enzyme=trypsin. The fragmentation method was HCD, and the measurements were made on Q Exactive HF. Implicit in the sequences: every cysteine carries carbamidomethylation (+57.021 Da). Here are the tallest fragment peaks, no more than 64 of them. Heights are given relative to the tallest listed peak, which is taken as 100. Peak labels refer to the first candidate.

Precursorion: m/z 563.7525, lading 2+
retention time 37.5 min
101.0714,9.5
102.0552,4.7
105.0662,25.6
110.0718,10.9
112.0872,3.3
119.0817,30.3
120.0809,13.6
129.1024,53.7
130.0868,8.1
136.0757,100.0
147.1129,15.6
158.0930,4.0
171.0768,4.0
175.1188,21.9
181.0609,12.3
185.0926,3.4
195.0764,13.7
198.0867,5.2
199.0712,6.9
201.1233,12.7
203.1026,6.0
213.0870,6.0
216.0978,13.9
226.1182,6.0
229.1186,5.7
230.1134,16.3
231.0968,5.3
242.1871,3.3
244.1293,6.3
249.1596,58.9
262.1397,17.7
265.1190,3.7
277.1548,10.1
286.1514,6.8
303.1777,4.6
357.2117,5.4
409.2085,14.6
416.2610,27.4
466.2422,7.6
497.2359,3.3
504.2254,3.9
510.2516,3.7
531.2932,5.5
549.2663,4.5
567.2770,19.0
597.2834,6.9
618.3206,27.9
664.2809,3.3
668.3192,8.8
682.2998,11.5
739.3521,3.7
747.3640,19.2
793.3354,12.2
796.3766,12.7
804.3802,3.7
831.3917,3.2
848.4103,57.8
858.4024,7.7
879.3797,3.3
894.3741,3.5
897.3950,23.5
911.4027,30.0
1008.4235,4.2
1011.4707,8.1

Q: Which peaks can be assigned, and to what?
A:
147.1129,y1+ +K
262.1397,y2+ +D
409.2085,y3+ +F
510.2516,y4+ +T
567.2770,y5+ +G
682.2998,y6+ +D
897.3950,y8+ +SQ
230.1134,b2+ +TQ
129.1024,y1-H2O+
130.0868,y1-NH3+
244.1293,y2-H2O+
549.2663,y5-H2O+
793.3354,y7-NH3+
879.3797,y8-H2O+
1008.4235,y9-NH3+
504.2254,y9-H2O++
213.0870,b2-NH3+
101.0714,imm. Q
120.0809,imm. F

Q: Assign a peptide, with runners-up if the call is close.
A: TQSQDGTFDK
Confidence: 99%